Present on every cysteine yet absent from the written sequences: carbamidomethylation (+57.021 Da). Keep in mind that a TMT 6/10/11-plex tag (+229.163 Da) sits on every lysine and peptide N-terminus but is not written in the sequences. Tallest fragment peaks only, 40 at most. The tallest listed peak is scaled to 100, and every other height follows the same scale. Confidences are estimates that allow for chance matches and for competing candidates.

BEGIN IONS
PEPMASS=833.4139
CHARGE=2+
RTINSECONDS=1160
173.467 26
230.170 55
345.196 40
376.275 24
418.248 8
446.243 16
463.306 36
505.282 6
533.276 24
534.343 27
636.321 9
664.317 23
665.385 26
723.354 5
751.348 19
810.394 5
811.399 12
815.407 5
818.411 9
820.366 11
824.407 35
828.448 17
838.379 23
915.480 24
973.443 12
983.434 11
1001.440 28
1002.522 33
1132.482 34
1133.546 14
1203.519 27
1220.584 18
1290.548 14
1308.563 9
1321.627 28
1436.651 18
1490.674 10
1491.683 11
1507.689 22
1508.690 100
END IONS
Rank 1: DTSMSSYMASK
Posterior probability: 99%
Mods: only the fixed ones
Calculated mass: 1664.8155 Da
Precursor mass error: -1.4 ppm
Share of listed intensity explained: 70%
Bonds covered: 10 of 10
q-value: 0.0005
Measured neutral mass: 1664.813 Da
Residues whose order the peaks leave open: none
Marked peaks: 230.170 is intact tag; 345.196 is b1; 376.275 is y1; 418.248 is a2; 446.243 is b2; 463.306 is y2; 505.282 is a3; 533.276 is b3; 534.343 is y3; 636.321 is a4; 664.317 is b4; 665.385 is y4; 723.354 is a5; 751.348 is b5; 820.366 is b6-H2O; 824.407 is prec-H2O²⁺; 828.448 is y5; 838.379 is b6; 915.480 is y6; 973.443 is a7; 983.434 is b7-H2O; 1001.440 is b7; 1132.482 is b8; 1133.546 is y8; 1203.519 is b9; 1220.584 is y9; 1290.548 is b10; 1321.627 is y10

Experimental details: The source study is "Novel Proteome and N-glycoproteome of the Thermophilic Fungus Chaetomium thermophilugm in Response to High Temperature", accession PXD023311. Material from Thermochaetoides thermophila was analysed. Conditions of this sample: strain: CGMCC 3.17990; material: mycelium; medium: CCM medium; time: 3 days growth; temperature: 30, 50 and 55 °C mixed in one TMT set; fraction: 5. Protease: trypsin. Acquired on Q Exactive Plus with HCD.